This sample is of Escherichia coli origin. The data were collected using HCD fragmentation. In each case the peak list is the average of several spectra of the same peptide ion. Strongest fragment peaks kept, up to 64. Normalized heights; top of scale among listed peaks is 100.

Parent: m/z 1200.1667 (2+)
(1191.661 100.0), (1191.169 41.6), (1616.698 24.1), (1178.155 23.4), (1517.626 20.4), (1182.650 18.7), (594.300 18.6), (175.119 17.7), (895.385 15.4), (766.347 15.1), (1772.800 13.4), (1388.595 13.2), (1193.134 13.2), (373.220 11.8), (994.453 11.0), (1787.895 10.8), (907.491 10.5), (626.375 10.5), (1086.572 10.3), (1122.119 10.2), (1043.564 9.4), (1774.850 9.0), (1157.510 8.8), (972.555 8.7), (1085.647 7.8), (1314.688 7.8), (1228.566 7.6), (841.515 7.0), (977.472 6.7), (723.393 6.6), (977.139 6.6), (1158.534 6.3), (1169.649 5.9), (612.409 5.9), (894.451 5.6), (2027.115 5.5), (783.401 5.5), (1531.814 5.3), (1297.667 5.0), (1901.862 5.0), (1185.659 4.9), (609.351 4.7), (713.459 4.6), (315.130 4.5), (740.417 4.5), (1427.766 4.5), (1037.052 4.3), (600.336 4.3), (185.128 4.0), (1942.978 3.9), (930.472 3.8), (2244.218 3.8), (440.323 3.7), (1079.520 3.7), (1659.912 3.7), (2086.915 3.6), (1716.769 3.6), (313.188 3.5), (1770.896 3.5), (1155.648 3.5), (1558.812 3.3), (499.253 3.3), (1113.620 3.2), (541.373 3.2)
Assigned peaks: 175.119 = y1+, 373.220 = y3+, 440.323 = b4+, 541.373 = b5+, 600.336 = y10++, 609.351 = y5-NH3+, 612.409 = b6+, 626.375 = y5+, 713.459 = b7+, 723.393 = y6-NH3+, 740.417 = y6+, 841.515 = b8+, 894.451 = y15++, 972.555 = b9+, 1037.052 = y18++, 1085.647 = b10+, 1086.572 = y19++, 1182.650 = b11-H2O+, 1191.169 = prec-H2O++, 1191.661 = prec-NH3++, 1297.667 = y11-NH3+, 1314.688 = y11+, 1427.766 = y12+, 1531.814 = b14+, 1558.812 = y13+, 1659.912 = b15+, 1770.896 = y15-NH3+, 1787.895 = y15+, 1942.978 = y17-NH3+, 2027.115 = b18+
Call: KVVITATQMLDSMIKNPRPTR
Est. probability: 0.99
Next best: none found
Mods: none
Formula: C103H183N31O30S2
Theoretical neutral mass: 2398.3189 Da
Cleavages seen: 15 of 20
Order not shown by the fragments: K1-V2, S12-I14, P17-R18, P19-T20